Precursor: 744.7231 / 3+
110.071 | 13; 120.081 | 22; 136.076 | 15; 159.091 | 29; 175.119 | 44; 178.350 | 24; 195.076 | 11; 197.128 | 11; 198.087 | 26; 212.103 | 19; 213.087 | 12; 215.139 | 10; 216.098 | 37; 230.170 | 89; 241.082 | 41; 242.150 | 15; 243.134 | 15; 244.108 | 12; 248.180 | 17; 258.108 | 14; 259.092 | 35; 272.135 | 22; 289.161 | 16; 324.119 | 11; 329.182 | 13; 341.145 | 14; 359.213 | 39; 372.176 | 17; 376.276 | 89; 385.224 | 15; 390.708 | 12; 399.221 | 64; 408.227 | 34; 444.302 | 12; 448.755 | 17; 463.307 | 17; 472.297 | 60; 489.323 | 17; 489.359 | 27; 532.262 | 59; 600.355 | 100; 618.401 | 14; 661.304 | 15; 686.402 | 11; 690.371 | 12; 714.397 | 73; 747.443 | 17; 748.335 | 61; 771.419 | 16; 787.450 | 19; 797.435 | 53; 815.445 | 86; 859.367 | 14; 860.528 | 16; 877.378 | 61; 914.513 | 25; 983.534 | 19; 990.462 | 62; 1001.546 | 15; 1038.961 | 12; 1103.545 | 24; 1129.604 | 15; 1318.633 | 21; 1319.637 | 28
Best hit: (tmt)-ELQNTVSQLLESEGWNR 90%
Mods: a TMT 6/10/11-plex tag on the N-terminus
Formula: C93[13C]4H155N26[15N]O33
Calculated mass: 2231.1385 Da
Observed mass: 2231.147 Da
Order taken from the database: G14-W15
Labelled peaks:
y1	175.12
y2	289.16
y4	532.26
y5	661.30
y6	748.34
y7	877.38
y8	990.46
y9	1103.55
y11	1318.63
b1	359.21
b2	472.30
b3	600.36
b4	714.40
b5	815.45
b6	914.51
b7	1001.55
b8	1129.60
y2-NH3	272.14
y7-H2O	859.37
b5-H2O	797.44
b7-H2O	983.53
a2	444.30
a4	686.40
a5	787.45
internal NT-H2O	198.09
internal LE-CO	215.14
internal NT	216.10
internal LQ	242.15
internal LE	243.13
internal GW	244.11
internal SQL	329.18
imm(W)	159.09
intact tag	230.17
y11 iso1	1319.64

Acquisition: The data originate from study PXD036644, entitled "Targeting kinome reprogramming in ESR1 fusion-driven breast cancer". Species in the dataset: Homo sapiens and Mus musculus. Proteolytic enzyme: trypsin. The measurements used LTQ Orbitrap as the mass spectrometer and HCD for fragmentation.